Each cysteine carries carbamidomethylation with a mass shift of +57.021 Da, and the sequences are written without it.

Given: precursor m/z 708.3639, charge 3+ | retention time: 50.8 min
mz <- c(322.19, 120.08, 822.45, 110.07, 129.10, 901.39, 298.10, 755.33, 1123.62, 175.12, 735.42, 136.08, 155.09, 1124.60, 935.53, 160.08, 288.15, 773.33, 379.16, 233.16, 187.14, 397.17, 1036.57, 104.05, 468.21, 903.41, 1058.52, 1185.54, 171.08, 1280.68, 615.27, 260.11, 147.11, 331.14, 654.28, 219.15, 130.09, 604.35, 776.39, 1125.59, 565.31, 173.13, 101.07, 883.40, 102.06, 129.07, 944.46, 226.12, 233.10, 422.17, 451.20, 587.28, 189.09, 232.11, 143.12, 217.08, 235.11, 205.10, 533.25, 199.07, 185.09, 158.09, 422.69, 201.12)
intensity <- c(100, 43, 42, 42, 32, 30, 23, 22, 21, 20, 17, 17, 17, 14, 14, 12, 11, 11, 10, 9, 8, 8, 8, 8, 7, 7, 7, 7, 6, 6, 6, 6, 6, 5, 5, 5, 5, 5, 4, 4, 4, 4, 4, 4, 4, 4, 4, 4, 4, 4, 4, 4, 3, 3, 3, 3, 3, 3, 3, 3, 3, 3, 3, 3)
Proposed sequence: HCVAFTGAGVSTLSGIKDFR (99%)
Calculated monoisotopic mass: 2122.0630 Da
Share of listed intensity explained: 68%
Cleavages seen: 15 of 19
Source protein: NAD-dependent protein deacetylase (cobB, A0A0B7H155)
Observed mass: 2122.070 Da
Order not shown by the fragments: H1-C2, T6-G7, G15-I16, K17-D18
Explained peaks: 322.19 -> y2+, 120.08 -> immonium F, 822.45 -> y7+, 110.07 -> immonium H, 901.39 -> b9+, 298.10 -> b2+, 755.33 -> b7-H2O+, 1123.62 -> y10+, 175.12 -> y1+, 735.42 -> y6+, 935.53 -> y8+, 773.33 -> b7+, 379.16 -> b3-H2O+, 397.17 -> b3+, 1036.57 -> y9+, 468.21 -> b4+, 171.08 -> internal ST-H2O, 615.27 -> b5+, 260.11 -> internal CV, 331.14 -> internal CVA, 565.31 -> y4+, 173.13 -> internal LS-CO, 101.07 -> internal GA-CO, 883.40 -> b9-H2O+, 129.07 -> internal GA, 451.20 -> b9++, 587.28 -> a5+, 189.09 -> internal ST, 232.11 -> internal CV-CO, 158.09 -> y1-NH3+, 422.69 -> b8++, 201.12 -> internal LS

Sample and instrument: Experimental condition: material: cell pellet. Protease used: trypsin. Source instrument: Q Exactive.